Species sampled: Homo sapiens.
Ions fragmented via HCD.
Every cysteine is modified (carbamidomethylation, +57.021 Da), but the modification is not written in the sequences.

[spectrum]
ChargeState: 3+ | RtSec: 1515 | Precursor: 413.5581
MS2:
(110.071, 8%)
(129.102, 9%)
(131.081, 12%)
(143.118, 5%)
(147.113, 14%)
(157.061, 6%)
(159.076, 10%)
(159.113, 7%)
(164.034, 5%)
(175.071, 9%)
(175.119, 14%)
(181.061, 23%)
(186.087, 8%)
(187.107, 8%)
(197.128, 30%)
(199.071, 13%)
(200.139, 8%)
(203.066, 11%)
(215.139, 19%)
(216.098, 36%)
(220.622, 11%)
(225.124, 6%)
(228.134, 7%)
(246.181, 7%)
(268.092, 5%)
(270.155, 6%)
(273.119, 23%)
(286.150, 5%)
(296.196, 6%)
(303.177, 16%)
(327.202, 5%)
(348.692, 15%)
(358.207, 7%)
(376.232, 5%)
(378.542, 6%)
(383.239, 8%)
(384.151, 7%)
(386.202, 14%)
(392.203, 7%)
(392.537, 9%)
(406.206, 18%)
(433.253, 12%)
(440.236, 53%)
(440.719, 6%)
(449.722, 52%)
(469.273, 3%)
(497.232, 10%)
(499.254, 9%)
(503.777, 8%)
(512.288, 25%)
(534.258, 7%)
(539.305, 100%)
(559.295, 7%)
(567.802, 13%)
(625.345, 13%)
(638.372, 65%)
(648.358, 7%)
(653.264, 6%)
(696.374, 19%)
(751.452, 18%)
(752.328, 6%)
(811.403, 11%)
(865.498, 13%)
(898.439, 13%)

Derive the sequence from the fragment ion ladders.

The neutral mass of the precursor (m/z 413.5581, 3+) is 1237.652 Da.

y ladder (C-terminus first), start = water + proton (19.018):
y1 175.119: +156.101 = R
y2 303.177: +128.058 = Q
y3 440.236: +137.059 = H
y4 539.305: +99.069 = V
y5 638.372: +99.067 = V
y6 751.452: +113.080 = L/I
y7 865.498: +114.046 = N
End of the y ladder to MH+: 373.16 = an open gap

From these steps alone: <373.16>NLVVHQR. L is written for L/I.

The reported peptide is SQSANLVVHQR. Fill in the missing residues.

- SQSA: calculated 373.160, observed 373.16
The peptide's calculated mass is 1237.653 Da.

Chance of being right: 0.99
Marked peaks:
mz,ion
539.31,y4
638.37,y5
440.24,y3
216.10,b2
512.29,y9++
273.12,int(SAN)
751.45,y6
303.18,y2
386.20,int(SANL)
175.12,y1
865.50,y7
199.07,b2-NH3
567.80,y10-NH3++
433.25,y7++
131.08,int(SA-CO)
220.62,y3++
159.08,int(SA)
186.09,int(AN)
200.14,int(NL-CO)
503.78,y9-NH3++
110.07,H immonium
228.13,int(NL)
270.16,y4++
286.15,y2-NH3
376.23,y6++
327.20,int(NLV)